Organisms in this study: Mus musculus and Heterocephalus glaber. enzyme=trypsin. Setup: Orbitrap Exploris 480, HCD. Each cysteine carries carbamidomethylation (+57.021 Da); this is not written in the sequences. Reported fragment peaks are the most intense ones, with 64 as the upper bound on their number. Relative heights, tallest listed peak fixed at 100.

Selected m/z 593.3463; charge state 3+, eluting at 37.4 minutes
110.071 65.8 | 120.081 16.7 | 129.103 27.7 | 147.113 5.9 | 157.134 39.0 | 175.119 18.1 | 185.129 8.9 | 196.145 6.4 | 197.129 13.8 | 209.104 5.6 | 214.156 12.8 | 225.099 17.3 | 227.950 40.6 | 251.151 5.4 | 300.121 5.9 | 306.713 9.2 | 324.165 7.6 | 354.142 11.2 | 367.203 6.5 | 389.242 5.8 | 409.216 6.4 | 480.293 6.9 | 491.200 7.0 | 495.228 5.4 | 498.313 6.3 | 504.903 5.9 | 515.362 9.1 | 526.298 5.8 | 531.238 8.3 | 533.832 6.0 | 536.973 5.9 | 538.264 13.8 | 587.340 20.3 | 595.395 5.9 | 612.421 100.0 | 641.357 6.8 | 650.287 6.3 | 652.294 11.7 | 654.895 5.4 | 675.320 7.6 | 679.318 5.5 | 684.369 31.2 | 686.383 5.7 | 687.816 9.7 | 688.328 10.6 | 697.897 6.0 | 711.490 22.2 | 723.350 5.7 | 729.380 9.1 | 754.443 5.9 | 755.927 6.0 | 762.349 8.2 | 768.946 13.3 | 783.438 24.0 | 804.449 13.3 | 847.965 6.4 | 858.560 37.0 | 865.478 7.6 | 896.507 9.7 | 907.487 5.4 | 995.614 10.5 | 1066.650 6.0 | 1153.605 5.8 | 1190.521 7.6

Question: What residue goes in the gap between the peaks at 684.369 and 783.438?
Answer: The match is valine (V): gap 99.069, residue mass 99.068.

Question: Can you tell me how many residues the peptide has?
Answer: Residue count: 16.

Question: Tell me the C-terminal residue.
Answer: Lysine, K.

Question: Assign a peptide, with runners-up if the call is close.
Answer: QLAALKQ[Deamidated]QLVASHLEK (prob. 90%); else QLAALKQQ[Deamidated]LVASHLEK (prob. 10%)

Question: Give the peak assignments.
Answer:
147.11 y1+
389.24 y3+
526.30 y4+
684.37 y6+
783.44 y7+
896.51 y8+
1153.61 y10+
641.36 y11++
697.90 y12++
768.95 y14++
754.44 b7+
129.10 y1-H2O+
367.20 b4-NH3+
865.48 b8-NH3+
686.38 b13-H2O++
214.16 a2+
587.34 precursor-H2O+++
409.22 internal-ASHL
110.07 H immonium